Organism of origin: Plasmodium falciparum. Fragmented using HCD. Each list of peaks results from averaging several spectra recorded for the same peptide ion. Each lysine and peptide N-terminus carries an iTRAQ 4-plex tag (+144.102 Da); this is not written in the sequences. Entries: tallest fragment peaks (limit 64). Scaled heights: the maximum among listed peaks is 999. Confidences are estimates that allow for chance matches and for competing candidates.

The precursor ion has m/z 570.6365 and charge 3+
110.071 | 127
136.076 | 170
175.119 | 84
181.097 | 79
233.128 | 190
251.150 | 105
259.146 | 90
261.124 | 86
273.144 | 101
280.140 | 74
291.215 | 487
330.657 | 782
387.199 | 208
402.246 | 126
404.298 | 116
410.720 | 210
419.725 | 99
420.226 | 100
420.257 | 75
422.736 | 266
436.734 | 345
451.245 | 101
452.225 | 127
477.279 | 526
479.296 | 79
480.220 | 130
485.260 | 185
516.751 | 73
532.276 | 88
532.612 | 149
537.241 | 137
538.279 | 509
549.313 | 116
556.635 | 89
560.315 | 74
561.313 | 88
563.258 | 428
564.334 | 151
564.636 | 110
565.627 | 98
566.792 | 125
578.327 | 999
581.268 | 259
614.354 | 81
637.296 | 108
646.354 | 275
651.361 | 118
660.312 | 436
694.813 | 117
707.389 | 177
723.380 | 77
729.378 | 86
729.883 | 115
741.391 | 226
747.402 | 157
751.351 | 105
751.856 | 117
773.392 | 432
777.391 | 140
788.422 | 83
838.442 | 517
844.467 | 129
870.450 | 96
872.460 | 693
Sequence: DREDLVPYTGEK
Confidence: firm, 99%
Not ruled out: -
Formula: C69[13C]6H120N18[15N]2O25
Matched intensity: 58%
Bonds covered: 9 of 11
Interpreted peaks: 291.215 [y1], 420.257 [y2], 477.279 [y3], 578.327 [y4], 741.391 [y5], 838.442 [y6], 419.725 [y6^2], 273.144 [b3^2], 660.312 [b4], 330.657 [b4^2], 773.392 [b5], 387.199 [b5^2], 872.460 [b6], 436.734 [b6^2], 485.260 [b7^2], 566.792 [b8^2], 402.246 [y2-18], 560.315 [y4-18], 723.380 [y5-18], 410.720 [y6-18^2], 844.467 [a6], 564.636 [prec-18^3], 233.128 [internal-PY-28], 261.124 [internal-PY], 136.076 [imm. Y], 420.226 [y6^2 iso1]